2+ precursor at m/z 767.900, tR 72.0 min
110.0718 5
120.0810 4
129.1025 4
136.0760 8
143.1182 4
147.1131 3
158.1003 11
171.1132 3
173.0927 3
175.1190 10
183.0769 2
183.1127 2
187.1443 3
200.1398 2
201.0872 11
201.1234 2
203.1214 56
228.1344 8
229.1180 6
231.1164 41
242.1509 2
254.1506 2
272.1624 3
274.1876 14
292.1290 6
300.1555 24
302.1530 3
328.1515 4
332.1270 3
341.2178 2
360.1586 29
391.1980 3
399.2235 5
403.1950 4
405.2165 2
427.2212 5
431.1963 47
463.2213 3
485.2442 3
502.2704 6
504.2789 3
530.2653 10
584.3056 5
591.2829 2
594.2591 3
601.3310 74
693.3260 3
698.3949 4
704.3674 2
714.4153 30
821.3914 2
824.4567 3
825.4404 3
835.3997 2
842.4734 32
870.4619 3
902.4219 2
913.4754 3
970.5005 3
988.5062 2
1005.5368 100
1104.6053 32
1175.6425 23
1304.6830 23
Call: MVEAVYQIPTEVR (confident, 99%)
Modifications: none
Formula: C68H111N17O21S
Bonds covered: 10 of 12
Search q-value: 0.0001
Observed mass: 1533.785 Da
Order not fixed by the main ion series: M1-V2, T10-E11
Fragment matches: 136.08 (imm(Y)), 143.12 (int AV-CO), 171.11 (int AV), 173.09 (int EA-CO), 175.12 (y1), 183.08 (int EA-H2O), 201.09 (int EA), 201.12 (int VE-CO), 203.12 (a2), 229.12 (int VE), 231.12 (b2), 242.15 (int QI), 274.19 (y2), 292.13 (int YQ), 300.16 (int VEA), 328.15 (int PTE), 360.16 (b3), 391.20 (int VYQ), 399.22 (int VEAV), 405.22 (int YQI), 427.22 (int PTEV), 431.20 (b4), 463.22 (int EAVY), 502.27 (a5), 504.28 (y4), 530.27 (b5), 584.31 (y5-NH3), 601.33 (y5), 693.33 (b6), 714.42 (y6), 821.39 (b7), 824.46 (y7-H2O), 825.44 (y7-NH3), 842.47 (y7), 988.51 (y8-NH3), 1005.54 (y8), 1104.61 (y9), 1175.64 (y10), 1304.68 (y11)

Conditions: The sample was taken from Methylocystis hydrogenophila. Conditions of this sample: strain: SC2; material: cells. Digestion was done with trypsin. Measured on Q Exactive.